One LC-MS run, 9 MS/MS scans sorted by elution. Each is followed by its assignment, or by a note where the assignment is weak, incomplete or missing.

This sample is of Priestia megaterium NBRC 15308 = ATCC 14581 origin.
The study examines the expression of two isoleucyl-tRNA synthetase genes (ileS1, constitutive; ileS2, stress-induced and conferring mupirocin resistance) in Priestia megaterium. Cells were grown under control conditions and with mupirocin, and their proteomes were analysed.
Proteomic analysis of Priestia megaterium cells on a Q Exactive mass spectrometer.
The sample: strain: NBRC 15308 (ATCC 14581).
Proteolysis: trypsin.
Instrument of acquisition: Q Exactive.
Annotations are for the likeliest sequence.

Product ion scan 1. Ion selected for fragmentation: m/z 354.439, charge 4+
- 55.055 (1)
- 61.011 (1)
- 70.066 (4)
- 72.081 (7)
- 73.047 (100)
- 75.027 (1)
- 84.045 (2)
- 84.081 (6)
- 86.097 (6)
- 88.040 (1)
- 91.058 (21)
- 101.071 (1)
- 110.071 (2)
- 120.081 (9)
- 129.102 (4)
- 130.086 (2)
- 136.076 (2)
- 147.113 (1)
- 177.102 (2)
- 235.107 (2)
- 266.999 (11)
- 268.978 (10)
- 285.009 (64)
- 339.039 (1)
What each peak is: none made
Likeliest peptide: unassigned

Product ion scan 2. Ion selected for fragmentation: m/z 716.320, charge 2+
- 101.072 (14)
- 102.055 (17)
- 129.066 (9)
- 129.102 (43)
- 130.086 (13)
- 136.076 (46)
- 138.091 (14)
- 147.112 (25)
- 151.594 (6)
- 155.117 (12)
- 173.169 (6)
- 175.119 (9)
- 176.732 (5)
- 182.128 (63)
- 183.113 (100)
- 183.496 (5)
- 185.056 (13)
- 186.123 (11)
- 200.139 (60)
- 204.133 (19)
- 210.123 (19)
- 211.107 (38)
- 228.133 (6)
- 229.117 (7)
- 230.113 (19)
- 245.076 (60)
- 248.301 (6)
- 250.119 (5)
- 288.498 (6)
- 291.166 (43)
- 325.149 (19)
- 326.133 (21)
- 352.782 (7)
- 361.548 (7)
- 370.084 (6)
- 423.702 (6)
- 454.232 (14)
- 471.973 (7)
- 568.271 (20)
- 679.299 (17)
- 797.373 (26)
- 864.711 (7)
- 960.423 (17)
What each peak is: a1 101.072, imm E 102.055, y1-H2O 129.102, y1-NH3 130.086, imm Y 136.076, y1 147.112, y2-H2O 186.123, a2 200.139, y2 204.133, b2-H2O 210.123, b2-NH3 211.107, b2 228.133, int. TQ 230.113, int. DE 245.076, y3 291.166, b3-H2O 325.149, b3-NH3 326.133, y4 454.232, y5 568.271, y6-NH3 679.299, y7 797.373, y8 960.423
Likeliest peptide: QVDEYTQNYSGK (very strong)
Modifications: none
Backbone bonds with an ion: 8 of 11
Source protein: Uncharacterized protein (BG04_4575, A0A0B6APM4)

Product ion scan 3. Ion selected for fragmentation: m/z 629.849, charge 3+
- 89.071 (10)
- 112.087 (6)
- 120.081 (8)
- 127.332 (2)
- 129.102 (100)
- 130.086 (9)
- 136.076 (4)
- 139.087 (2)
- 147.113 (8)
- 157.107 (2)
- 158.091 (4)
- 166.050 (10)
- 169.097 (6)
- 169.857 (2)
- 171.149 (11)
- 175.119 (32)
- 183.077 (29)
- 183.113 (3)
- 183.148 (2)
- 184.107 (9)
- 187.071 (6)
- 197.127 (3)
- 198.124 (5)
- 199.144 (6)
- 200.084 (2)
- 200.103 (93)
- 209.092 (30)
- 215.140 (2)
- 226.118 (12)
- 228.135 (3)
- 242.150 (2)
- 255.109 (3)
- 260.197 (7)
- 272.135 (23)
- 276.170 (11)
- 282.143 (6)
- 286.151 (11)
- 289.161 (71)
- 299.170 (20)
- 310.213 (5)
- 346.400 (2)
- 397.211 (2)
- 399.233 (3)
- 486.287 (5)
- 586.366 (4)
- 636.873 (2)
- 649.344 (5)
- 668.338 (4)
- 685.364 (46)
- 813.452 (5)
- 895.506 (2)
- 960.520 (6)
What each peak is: none made
Likeliest peptide: no reliable match

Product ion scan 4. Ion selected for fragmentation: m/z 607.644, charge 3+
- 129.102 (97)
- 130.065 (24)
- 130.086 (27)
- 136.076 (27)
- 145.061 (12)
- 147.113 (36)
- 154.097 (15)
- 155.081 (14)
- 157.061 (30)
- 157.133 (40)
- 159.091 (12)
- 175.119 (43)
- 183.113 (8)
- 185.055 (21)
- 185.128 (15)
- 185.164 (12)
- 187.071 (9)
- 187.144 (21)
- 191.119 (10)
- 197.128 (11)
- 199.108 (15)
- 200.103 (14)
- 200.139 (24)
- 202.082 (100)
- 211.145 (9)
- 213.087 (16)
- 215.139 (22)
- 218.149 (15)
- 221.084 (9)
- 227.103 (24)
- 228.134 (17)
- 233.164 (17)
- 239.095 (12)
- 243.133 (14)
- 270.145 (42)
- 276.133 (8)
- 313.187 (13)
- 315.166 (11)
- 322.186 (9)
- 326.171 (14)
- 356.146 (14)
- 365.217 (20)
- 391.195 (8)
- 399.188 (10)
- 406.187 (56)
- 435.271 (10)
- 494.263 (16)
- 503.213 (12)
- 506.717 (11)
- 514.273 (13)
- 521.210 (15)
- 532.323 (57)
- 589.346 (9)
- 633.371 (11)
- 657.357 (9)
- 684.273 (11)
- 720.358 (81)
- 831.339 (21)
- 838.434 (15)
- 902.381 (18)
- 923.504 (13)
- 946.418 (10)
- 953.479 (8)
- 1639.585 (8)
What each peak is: none made
Likeliest peptide: no reliable match

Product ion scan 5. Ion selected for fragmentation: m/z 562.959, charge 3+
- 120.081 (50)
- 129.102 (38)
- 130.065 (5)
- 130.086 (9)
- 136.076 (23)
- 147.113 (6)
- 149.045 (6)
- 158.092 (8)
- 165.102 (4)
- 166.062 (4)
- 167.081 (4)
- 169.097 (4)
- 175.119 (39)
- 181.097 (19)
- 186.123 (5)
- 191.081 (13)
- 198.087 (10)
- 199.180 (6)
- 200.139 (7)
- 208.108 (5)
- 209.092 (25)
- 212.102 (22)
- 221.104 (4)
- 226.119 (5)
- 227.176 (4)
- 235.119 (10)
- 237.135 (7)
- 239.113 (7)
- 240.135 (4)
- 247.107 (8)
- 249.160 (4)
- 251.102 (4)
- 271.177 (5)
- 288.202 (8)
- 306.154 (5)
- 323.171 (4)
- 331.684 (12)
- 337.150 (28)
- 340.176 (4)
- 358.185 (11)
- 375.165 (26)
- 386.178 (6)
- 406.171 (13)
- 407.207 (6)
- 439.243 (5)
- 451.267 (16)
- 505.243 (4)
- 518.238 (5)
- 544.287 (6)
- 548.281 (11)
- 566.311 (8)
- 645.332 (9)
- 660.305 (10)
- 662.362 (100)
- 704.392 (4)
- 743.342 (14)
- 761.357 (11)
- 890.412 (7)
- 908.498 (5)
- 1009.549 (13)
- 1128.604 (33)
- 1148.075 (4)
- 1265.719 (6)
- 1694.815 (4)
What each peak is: imm F 120.081, imm Y 136.076, y1-NH3 158.092, y1 175.119, b2-H2O 209.092, int. PN 212.102, int. HT-H2O 221.104, int. PQ 226.119, int. VH 237.135, int. HT 239.113, y2-NH3 271.177, y2 288.202, y5-NH3(2+) 323.171, y5(2+) 331.684, b3-H2O 337.150, int. PNY 375.165, y3 451.267, y4-NH3 548.281, y5-NH3 645.332, b6-H2O 660.305, y5 662.362, b7-H2O 761.357, y7 908.498, y8 1009.549, y9-H2O 1128.604
Likeliest peptide: EPQSVHTFVPNYIR (strong)
Modifications: none
Backbone bonds with an ion: 6 of 13
Source protein: tRNA threonylcarbamoyl adenosine modification protein YeaZ (yeaZ, A0A0B6ATK9)

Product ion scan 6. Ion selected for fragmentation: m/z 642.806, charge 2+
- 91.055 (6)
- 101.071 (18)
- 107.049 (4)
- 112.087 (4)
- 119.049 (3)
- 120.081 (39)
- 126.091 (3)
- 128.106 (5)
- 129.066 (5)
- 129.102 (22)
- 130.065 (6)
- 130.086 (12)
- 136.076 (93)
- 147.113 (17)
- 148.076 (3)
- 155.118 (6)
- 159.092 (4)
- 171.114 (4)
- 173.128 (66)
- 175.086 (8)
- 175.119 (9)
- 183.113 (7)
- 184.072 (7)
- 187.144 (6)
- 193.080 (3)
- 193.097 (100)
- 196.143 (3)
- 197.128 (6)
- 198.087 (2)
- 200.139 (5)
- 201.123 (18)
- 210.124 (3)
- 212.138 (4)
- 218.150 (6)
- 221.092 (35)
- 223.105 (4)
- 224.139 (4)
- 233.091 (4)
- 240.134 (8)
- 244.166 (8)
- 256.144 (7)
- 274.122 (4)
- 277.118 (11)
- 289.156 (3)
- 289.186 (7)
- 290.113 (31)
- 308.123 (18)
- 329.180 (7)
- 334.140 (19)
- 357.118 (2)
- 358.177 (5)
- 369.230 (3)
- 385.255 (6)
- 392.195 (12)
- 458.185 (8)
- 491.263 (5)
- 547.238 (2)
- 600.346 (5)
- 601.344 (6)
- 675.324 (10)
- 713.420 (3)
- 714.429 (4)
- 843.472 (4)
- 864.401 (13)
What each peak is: none made
Likeliest peptide: none found

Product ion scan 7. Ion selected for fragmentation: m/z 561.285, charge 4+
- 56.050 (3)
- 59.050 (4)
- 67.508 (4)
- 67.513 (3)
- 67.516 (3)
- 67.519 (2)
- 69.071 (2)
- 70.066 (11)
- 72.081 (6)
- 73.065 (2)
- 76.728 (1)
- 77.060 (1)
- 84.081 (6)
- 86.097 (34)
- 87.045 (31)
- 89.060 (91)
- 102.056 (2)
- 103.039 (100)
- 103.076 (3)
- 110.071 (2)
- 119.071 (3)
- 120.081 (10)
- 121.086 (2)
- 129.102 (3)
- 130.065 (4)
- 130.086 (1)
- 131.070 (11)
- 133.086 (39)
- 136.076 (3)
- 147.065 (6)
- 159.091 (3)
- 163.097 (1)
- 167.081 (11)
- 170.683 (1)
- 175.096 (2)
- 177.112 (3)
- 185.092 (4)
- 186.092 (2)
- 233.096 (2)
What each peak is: none made
Likeliest peptide: none found

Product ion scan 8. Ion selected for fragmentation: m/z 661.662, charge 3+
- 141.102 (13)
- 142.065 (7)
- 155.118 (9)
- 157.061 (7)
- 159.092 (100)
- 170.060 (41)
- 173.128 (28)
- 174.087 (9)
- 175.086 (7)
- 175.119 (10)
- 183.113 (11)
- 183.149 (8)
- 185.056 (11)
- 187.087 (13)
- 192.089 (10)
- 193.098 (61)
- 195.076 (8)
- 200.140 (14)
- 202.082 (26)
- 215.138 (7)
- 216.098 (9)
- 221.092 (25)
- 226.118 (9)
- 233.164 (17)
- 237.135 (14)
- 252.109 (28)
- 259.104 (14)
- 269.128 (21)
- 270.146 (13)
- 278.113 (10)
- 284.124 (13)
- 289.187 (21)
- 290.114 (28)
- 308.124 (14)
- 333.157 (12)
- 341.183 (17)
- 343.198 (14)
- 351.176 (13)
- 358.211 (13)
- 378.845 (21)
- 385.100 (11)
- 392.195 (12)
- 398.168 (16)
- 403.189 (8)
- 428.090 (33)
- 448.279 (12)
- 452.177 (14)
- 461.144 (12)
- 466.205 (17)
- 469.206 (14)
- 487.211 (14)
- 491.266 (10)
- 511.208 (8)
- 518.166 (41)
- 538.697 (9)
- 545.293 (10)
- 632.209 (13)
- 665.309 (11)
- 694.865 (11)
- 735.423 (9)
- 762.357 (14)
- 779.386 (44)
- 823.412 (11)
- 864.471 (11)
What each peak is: a2 174.087, b2-NH3 185.056, b2 202.082, y4 448.279, y7 735.423, y8 864.471
Likeliest peptide: SNIEFHDYIESSISTLK (moderate)

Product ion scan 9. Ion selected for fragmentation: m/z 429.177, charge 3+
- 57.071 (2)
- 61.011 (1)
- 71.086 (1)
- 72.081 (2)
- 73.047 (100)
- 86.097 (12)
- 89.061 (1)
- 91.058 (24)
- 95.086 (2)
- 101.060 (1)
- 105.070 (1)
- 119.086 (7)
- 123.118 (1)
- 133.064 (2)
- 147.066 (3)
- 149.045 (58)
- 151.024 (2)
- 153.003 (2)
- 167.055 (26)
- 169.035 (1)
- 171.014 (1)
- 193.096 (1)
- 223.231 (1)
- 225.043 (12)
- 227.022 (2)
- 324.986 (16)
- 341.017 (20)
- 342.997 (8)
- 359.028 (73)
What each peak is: none made
Likeliest peptide: unknown